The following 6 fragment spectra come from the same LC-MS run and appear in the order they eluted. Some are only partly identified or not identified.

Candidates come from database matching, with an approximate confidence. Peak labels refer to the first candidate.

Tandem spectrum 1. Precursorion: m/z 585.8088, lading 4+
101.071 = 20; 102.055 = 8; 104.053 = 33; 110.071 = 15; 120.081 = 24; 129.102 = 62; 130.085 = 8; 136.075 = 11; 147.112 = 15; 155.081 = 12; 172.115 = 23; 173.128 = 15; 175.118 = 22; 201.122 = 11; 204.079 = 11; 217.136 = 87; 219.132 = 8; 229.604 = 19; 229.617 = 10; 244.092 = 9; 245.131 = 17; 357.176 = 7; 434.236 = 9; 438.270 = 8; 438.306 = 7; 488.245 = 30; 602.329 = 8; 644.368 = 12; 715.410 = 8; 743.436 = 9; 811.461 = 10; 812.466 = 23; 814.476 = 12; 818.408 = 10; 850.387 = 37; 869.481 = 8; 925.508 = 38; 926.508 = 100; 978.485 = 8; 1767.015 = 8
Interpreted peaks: 175.118 is y1 +R, 434.236 is y4 +STA, 850.387 is y8, 978.485 is y9 +K, 201.122 is b2 +IS, 173.128 is a2, 101.071 is Imm-Q, 102.055 is Imm-E, 136.075 is Imm-Y
Interpretation: ISQGPYKGYIGVVKDATESTAR
Confidence in the match: toss-up

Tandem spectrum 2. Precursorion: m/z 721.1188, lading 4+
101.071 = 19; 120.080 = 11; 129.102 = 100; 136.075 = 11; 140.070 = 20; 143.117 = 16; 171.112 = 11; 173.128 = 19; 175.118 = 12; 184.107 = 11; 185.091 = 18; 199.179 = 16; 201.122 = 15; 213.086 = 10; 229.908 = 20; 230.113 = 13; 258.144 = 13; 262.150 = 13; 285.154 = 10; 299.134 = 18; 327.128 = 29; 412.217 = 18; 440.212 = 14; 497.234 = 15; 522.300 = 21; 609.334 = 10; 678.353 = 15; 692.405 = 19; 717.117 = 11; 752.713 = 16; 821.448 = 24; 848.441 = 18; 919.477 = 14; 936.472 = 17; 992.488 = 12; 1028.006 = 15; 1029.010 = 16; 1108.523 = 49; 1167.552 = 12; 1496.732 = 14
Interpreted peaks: 175.118 is y1 +R, 262.150 is y2 +S, 522.300 is y4 +FI, 692.405 is y6 +GI, 821.448 is y7 +E, 936.472 is y8 +D, 1108.523 is y10 +GD, 1496.732 is y13 +PYK, 992.488 is y19++, 1028.006 is y20++ +A, 230.113 is b2 +QT, 213.086 is b2-NH3, 327.128 is b4-NH3, 440.212 is b5-NH3, 497.234 is b6-NH3, 609.334 is b7-H2O, 101.071 is a1, 143.117 is GL-CO internal, 171.112 is GL internal, 173.128 is IS-CO internal, 201.122 is IS internal, 258.144 is GIS internal, 285.154 is GGLG internal, 120.080 is Imm-F, 136.075 is Imm-Y
Interpretation: QTGGLGISIAGGKGSTPYKGDDEGIFISR
Confidence in the match: very likely
Residues the ladder does not order: Q1-T2, G3-I9, G11-T16, P17-K19, G20-D21, G24-I25, F26-I27

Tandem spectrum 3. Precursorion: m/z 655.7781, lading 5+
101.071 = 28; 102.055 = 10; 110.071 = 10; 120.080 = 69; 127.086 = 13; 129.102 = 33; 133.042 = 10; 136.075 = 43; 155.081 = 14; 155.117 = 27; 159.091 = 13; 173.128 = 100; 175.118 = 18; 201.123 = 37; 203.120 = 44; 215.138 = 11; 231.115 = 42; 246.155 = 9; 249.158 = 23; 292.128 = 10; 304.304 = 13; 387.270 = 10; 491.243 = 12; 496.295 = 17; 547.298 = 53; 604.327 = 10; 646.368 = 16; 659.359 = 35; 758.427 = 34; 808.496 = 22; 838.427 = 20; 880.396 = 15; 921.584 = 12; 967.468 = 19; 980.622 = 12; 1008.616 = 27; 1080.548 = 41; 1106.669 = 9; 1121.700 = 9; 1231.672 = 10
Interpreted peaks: 175.118 is y1 +R, 246.155 is y2 +A, 496.295 is y4 +HL, 659.359 is y5 +Y, 758.427 is y6 +V, 1231.672 is y11, 201.123 is b2 +TV, 808.496 is b7, 1008.616 is b9 +SL, 1121.700 is b10 +I, 173.128 is a2, 980.622 is a9, 101.071 is Imm-Q, 110.071 is Imm-H, 136.075 is Imm-Y
Interpretation: TVLQRPLSLIQGPPGTGKTVTSATIVYHLAR
Confidence in the match: very likely
Residues the ladder does not order: T1-V2, L3-L7, S8-L9, Q11-V20, T21-I25, H28-L29

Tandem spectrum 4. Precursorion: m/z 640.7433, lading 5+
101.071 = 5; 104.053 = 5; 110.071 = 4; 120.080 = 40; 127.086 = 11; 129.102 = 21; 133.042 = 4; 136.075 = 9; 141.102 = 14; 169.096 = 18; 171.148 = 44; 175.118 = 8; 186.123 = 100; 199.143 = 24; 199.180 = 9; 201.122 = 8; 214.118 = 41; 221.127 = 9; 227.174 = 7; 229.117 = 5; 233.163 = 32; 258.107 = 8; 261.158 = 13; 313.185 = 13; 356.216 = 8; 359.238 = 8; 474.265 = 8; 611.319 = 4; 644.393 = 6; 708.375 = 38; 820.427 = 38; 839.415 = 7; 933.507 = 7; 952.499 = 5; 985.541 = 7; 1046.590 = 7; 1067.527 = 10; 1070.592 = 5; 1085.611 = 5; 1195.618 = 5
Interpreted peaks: 175.118 is y1 +R, 359.238 is y3 +LA, 474.265 is y4 +D, 611.319 is y5 +H, 708.375 is y6 +P, 839.415 is y7 +M, 952.499 is y8 +L, 1067.527 is y9 +D, 1195.618 is y10 +K, 214.118 is b2 +NV, 313.185 is b3 +V, 186.123 is a2, 171.148 is VV-CO internal, 199.143 is VV internal, 199.180 is LL-CO internal, 201.122 is LS internal, 227.174 is LL internal, 229.117 is DL internal, 233.163 is FL-CO internal, 261.158 is FL internal, 104.053 is Imm-M, 110.071 is Imm-H, 120.080 is Imm-F, 136.075 is Imm-Y
Interpretation: NVVVVDGVRTPFLLSGTSYKDLMPHDLAR
Confidence in the match: very likely
Residues the ladder does not order: N1-V2, V4-Y19, L27-A28

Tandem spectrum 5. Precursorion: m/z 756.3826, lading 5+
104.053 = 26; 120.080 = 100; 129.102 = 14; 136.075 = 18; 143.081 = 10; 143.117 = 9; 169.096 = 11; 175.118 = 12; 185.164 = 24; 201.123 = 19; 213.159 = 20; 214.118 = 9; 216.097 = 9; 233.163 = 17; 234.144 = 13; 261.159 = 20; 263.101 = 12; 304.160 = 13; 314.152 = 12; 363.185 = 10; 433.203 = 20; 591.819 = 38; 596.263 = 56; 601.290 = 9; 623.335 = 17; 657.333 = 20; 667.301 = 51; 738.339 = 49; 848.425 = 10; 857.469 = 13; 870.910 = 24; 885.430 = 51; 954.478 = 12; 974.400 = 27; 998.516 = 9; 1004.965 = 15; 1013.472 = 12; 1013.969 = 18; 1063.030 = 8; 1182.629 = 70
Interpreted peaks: 175.118 is y1 +R, 304.160 is y2 +E, 433.203 is y3 +E, 596.263 is y4 +Y, 667.301 is y5 +A, 738.339 is y6 +A, 213.159 is b2 +LV, 185.164 is a2, 143.081 is AA internal, 169.096 is PA internal, 216.097 is SQ internal, 263.101 is FD internal, 120.080 is Imm-F, 136.075 is Imm-Y
Interpretation: LVSQDNFGFDLPAVEAATKKHEAIETDIAAYEER
Confidence in the match: toss-up

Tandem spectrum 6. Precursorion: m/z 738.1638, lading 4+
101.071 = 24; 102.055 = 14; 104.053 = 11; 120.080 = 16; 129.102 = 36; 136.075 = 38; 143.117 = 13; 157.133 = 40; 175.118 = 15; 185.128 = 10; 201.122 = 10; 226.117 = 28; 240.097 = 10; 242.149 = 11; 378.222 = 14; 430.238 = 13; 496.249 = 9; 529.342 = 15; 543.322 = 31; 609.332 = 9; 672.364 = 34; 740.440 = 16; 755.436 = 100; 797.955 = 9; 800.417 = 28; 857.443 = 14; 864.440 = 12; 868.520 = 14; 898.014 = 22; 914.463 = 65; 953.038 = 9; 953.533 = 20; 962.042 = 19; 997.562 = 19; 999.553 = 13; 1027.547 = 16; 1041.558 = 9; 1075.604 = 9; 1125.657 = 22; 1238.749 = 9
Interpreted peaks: 175.118 is y1 +R, 529.342 is y4 +LLQ, 755.436 is y6 +PE, 378.222 is y6++, 868.520 is y7 +L, 997.562 is y8 +E, 1125.657 is y9 +K, 1238.749 is y10 +I, 740.440 is y12++ +QL, 797.955 is y13++ +D, 898.014 is y15++ +TV, 962.042 is y16++ +Q, 1075.604 is y19++ +GGI, 430.238 is b4, 543.322 is b5 +I, 672.364 is b6 +E, 800.417 is b7 +Q, 857.443 is b8 +G, 914.463 is b9 +G, 1027.547 is b10 +I, 1041.558 is b19++, 953.038 is y16-H2O++, 953.533 is y16-NH3++, 999.553 is a10, 201.122 is TV internal, 242.149 is IQ internal, 101.071 is Imm-Q, 102.055 is Imm-E
Interpretation: SRSVIEQGGIQTVDQLIKELPELLQR
Confidence in the match: near certain
Residues the ladder does not order: S1-V4, T12-V13, Q15-L16, P21-E22, L23-Q25

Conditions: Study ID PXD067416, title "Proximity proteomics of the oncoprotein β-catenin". The sample was obtained from Homo sapiens. Recorded for this sample: strain: HEK293T; material: cells, streptavidin pull-down of biotinylated proteins; treatment: biotin; dose: 500 µM biotin; time: 0.5 h biotin labelling; medium: DMEM with 10% fetal bovine serum. The digesting enzyme was trypsin. Peptides were fragmented with HCD and the spectra were recorded on LTQ Orbitrap Velos.